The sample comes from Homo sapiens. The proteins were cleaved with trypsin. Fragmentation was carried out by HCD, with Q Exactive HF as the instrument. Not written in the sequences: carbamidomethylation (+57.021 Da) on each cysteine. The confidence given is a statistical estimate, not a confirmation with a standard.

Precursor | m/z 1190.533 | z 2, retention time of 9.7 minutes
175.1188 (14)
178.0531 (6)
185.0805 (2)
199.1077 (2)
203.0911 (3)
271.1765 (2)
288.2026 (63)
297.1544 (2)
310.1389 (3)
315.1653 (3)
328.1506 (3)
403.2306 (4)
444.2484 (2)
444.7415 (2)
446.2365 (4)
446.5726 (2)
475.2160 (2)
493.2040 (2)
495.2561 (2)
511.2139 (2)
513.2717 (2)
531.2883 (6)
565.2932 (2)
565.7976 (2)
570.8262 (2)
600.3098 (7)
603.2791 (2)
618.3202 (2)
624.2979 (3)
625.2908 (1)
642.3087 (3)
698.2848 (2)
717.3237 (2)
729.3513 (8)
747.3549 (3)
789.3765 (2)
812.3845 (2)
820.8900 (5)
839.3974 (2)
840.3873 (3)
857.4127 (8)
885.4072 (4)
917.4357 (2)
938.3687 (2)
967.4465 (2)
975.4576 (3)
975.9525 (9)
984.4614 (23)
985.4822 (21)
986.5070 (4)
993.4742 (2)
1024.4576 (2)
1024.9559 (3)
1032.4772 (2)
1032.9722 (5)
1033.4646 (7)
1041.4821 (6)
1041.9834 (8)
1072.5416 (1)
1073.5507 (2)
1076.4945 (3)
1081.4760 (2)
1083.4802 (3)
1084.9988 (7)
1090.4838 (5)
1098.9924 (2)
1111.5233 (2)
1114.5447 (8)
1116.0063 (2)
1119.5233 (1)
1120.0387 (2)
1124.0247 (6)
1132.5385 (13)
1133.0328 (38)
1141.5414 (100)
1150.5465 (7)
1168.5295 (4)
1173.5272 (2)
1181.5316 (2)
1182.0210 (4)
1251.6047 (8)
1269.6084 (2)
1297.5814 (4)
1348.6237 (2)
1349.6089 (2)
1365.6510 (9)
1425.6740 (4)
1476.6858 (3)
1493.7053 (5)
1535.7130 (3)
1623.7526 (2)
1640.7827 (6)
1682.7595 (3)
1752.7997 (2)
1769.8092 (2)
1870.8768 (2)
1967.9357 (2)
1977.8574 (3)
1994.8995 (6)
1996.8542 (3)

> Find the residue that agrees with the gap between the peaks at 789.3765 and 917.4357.
The peaks are 128.0592 apart, matching glutamine (Q) with residue mass 128.0586.

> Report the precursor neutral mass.
2379.051 Da, i.e. (m/z − 1.00728) × 2.

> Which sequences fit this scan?
ISNPTEFQNHEKQES(+79.97)QDLR
Posterior probability: 99%

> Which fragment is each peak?
175.1188 y1, 199.1077 int PT, 271.1765 y2-NH3, 288.2026 y2, 297.1544 b3-H2O, 310.1389 int PTE-H2O, 315.1653 b3, 328.1506 int PTE, 403.2306 y3, 475.2160 int PTEF, 495.2561 b5-H2O, 513.2717 b5, 531.2883 y4, 600.3098 y5-H3PO4, 603.2791 int PTEFQ, 624.2979 b6-H2O, 625.2908 b6-NH3, 642.3087 b6, 698.2848 y5, 717.3237 int PTEFQN, 729.3513 y6-H3PO4, 747.3549 y12-H3PO4^2, 789.3765 b7, 820.8900 y13-H3PO4^2, 857.4127 y7-H3PO4, 885.4072 y14-H3PO4^2, 917.4357 b8, 938.3687 y7-NH3, 984.4614 y16-H3PO4^2, 1024.4576 y16-H2O^2, 1024.9559 y16-H2O^2 iso1, 1033.4646 y16^2, 1041.4821 y17-H3PO4^2, 1041.9834 y17-H3PO4^2 iso1, 1081.4760 y17-H2O^2, 1083.4802 y8, 1084.9988 y18-H3PO4^2, 1090.4838 y17^2, 1114.5447 y9-H3PO4, 1141.5414 p-H3PO4^2, 1168.5295 b10, 1181.5316 p-H2O^2, 1182.0210 p-NH3^2, 1251.6047 y10-H3PO4, 1297.5814 b11, 1365.6510 y11-H3PO4, 1425.6740 b12, 1493.7053 y12-H3PO4, 1535.7130 b13-H2O, 1640.7827 y13-H3PO4, 1682.7595 b14, 1769.8092 y14-H3PO4, 1870.8768 y15-H3PO4, 1967.9357 y16-H3PO4, 1994.8995 b17-H3PO4

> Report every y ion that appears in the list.
y1, y2, y3, y4, y5, y8, y16 and y17.